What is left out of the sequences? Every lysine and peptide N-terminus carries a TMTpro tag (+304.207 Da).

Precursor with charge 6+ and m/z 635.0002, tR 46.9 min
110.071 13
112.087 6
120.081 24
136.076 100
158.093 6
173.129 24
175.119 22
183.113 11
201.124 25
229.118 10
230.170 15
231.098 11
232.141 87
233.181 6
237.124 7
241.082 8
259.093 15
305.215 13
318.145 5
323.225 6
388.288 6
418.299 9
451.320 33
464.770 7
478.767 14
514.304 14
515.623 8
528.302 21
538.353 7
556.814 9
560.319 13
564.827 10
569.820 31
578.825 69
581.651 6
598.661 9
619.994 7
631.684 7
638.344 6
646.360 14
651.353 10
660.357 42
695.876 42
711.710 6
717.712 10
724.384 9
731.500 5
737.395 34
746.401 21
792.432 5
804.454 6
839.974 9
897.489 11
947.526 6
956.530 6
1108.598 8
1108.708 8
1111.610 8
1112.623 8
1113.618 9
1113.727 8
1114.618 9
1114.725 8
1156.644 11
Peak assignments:
immonium H 110.071
immonium R-NH3 112.087
immonium F 120.081
immonium Y 136.076
y(1)-NH3 158.093
int(VT-CO) 173.129
y(1) 175.119
int(VT-H2O) 183.113
int(VT) 201.124
int(VE) 229.118
int(EE-CO) 231.098
y(2) 232.141
int(EE-H2O) 241.082
int(EE) 259.093
whole tag 305.215
b(6)(2+) 478.767
b(7)(2+) 528.302
b(8)-H2O(2+) 569.820
b(8)(2+) 578.825
y(13)(3+) 581.651
y(14)(3+) 619.994
b(9)-H2O(2+) 651.353
b(9)(2+) 660.357
b(10)(2+) 695.876
b(11)-H2O(2+) 737.395
b(11)(2+) 746.401
b(5)-NH3 792.432
b(6) 956.530
b(8) 1156.644
Best hit: SRGFGFVTYATVEEVDAAM[+15.9949]NARPHKVDGR
Reliability: high
Elemental formula: C154[13C]14H264N44[15N]4O50S
Theoretical neutral mass: 3803.9663 Da
Backbone bonds with an ion: 10 of 28
Neutral mass: 3803.958 Da
Residues the ladder does not order: S1-F6, V12-V15, A17-D27

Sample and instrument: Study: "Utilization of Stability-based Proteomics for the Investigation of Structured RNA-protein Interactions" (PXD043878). Sample species: Homo sapiens. Sample details: strain: LNCaP; material: nuclear lysate. Peptides were produced with trypsin as the protease. Fragmentation by HCD; spectra measured on Orbitrap Exploris 480.